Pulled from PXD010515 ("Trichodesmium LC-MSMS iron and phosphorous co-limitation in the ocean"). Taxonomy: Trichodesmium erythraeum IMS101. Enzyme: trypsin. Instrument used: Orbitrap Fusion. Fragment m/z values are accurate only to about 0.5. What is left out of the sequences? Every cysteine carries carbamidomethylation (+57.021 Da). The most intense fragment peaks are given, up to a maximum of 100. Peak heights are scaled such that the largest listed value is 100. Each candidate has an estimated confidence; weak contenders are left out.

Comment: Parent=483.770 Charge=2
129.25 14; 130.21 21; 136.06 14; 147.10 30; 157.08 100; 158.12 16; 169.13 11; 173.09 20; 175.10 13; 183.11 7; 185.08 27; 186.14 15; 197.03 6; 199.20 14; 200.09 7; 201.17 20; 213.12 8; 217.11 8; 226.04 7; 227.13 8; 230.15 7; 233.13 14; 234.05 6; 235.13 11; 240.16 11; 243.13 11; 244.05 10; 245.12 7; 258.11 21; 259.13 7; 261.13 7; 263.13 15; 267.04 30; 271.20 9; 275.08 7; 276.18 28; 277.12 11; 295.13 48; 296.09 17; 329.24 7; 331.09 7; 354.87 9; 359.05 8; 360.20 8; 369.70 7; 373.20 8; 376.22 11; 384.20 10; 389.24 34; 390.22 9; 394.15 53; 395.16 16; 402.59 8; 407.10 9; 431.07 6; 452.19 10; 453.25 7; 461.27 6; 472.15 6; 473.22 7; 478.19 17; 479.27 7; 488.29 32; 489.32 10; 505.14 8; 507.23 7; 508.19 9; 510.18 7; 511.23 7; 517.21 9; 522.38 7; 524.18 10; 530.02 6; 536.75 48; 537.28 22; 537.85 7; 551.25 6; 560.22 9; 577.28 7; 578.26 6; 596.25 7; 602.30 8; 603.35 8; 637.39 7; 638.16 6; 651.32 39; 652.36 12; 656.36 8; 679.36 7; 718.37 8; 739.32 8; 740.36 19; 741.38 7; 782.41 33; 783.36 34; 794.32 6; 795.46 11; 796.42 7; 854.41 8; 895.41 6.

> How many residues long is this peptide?
Residue count: 8.

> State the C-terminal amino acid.
Lysine (K)

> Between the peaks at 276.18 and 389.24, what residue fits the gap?
It works out to 113.06, which fits leucine or isoleucine (L/I) (residue mass 113.08).

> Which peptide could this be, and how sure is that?
1. ALMYVIEK - 99%

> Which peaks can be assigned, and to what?
a2 at 157.08, y5 at 651.32, y3 at 389.24, y6 at 782.41, y4 at 488.29, y1 at 147.10, y2 at 276.18, b2 at 185.08, y2-H2O at 258.11, Y immonium at 136.06, y5 13C at 652.36, y4 13C at 489.32, b5-H2O at 560.22, y3 13C at 390.22, b4-H2O at 461.27, y7 at 895.41, b5 at 578.26

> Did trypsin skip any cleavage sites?
None were missed.

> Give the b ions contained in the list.
b2 and b5.

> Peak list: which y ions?
y1, y2, y3, y4, y5, y6 and y7.